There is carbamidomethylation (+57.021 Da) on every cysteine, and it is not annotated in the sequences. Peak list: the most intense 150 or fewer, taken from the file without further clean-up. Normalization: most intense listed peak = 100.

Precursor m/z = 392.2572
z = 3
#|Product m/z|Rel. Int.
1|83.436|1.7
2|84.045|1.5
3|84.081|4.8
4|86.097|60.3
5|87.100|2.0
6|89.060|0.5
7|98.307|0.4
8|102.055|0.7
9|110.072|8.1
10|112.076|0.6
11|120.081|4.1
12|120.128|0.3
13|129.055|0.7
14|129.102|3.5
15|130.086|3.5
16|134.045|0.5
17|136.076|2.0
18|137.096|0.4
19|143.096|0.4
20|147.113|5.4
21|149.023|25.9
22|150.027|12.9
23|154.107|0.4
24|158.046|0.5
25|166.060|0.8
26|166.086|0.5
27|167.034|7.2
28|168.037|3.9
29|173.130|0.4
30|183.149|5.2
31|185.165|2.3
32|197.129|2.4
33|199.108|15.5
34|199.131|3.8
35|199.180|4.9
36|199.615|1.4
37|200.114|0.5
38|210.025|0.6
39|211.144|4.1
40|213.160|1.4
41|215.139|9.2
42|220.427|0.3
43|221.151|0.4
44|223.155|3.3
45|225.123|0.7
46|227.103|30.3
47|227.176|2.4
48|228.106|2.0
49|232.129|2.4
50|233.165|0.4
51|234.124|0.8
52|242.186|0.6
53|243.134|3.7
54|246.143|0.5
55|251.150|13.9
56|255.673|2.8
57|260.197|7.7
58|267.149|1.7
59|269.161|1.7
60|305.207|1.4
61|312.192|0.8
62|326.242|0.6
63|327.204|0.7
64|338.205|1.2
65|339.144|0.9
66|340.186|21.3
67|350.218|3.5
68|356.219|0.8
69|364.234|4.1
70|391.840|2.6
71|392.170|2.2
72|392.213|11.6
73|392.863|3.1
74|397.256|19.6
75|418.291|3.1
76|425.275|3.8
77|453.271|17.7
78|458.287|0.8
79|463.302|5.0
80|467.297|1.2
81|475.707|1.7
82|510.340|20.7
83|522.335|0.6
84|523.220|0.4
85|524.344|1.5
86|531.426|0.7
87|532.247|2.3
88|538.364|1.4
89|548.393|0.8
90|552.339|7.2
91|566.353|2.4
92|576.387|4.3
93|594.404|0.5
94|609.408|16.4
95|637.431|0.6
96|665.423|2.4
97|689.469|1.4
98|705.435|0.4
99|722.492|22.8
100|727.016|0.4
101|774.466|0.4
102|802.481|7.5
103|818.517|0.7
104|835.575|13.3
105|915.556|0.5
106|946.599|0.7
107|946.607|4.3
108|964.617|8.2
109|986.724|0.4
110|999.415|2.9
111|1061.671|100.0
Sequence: LPEILVIHLK
Est. probability: 0.99
Elemental formula: C57H99N13O13 | Calculated monoisotopic mass: 1173.7485 Da | Precursor error: +1.1 ppm | Matched intensity: 79% | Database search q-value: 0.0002 | Measured neutral mass: 1173.750 Da | Order not fixed by the main ion series: none
Interpreted peaks:
147.113: y_1
260.197: y_2
397.256: y_3
199.131: y_3²⁺
510.340: y_4
255.673: y_4²⁺
609.408: y_5
305.207: y_5²⁺
722.492: y_6
835.575: y_7
418.291: y_7²⁺
964.617: y_8
1061.671: y_9
211.144: b_2
340.186: b_3
453.271: b_4
566.353: b_5
665.423: b_6
458.287: b_8²⁺
129.102: y_1-H2O
130.086: y_1-NH3
242.186: y_2-H2O
946.607: y_8-H2O
522.335: y_9-H2O²⁺
183.149: a_2
312.192: a_3
425.275: a_4
637.431: a_6
185.165: int LV-CO
199.108: int PE-CO
199.180: int IL-CO
213.160: int LV
215.139: int EI-CO
223.155: int IH-CO
225.123: int EI-H2O
227.103: int PE
227.176: int IL
243.134: int EI
251.150: int IH
326.242: int ILV
338.205: int EIL-H2O
350.218: int VIH
356.219: int EIL
364.234: int IHL
463.302: int LVIH
552.339: int PEILV
84.045: imm(E-H2O)
84.081: imm(K-NH3)
86.097: imm(L/I)
102.055: imm(E)
110.072: imm(H)
87.100: imm(L/I)+i
228.106: int PE+i

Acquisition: The origin of the sample is Arabidopsis thaliana. Proximity labeling (TurboID) was used to identify proteins near the glutaredoxin-like protein ROXY9/CEPD in Arabidopsis roots, to understand how CEPDs activate nitrogen starvation response genes through TGA1/TGA4 transcription factors. Roots from UBQ10:HA2-TurboID-ROXY9 lines (cepd quadruple mutant background) and a UBQ10:HA2-TurboID control line, grown under full-nutrition or full-to-low nitrogen transfer regimes, were biotin-labeled in 4 independent experiments. Recorded for this sample: strain: Col-0; material: root; treatment: biotin 150 µM, 1 h; extract: streptavidin pull-down of biotinylated proteins. The peptides come from proteins digested with trypsin. Acquisition instrument: Q Exactive HF. The software merged each recognised isotope cluster into one peak at charge 1.